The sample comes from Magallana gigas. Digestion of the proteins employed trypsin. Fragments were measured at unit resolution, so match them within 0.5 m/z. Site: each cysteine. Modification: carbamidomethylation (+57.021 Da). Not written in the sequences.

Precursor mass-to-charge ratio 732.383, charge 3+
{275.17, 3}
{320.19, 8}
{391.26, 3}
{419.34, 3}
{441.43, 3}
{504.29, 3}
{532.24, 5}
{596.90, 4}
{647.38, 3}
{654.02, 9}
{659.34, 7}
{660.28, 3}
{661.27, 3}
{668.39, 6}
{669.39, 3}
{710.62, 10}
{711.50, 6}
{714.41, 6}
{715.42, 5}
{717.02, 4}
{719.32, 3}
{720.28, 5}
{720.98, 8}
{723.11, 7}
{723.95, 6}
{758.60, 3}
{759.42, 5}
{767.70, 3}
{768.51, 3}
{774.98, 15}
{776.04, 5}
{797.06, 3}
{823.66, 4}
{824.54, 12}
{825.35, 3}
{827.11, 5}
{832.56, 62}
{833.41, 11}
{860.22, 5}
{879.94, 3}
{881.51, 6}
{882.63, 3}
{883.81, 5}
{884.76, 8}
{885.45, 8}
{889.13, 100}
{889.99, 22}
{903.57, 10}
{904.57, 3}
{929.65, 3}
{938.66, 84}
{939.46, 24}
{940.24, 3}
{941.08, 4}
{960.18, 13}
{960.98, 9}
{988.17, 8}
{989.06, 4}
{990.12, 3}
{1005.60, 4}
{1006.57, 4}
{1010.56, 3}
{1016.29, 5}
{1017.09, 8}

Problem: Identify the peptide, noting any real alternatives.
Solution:
- YGVVLDEINSSHPPELQAVK	very high

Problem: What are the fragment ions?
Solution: 881.51 -> y8; 596.90 -> y11^2 +SSH; 654.02 -> y12^2 +N; 710.62 -> y13^2 +I; 774.98 -> y14^2 +E; 832.56 -> y15^2 +D; 889.13 -> y16^2 +L; 938.66 -> y17^2 +V; 988.17 -> y18^2 +V; 320.19 -> b3 +YGV; 419.34 -> b4 +V; 532.24 -> b5 +L; 647.38 -> b6 +D; 882.63 -> y8 isotope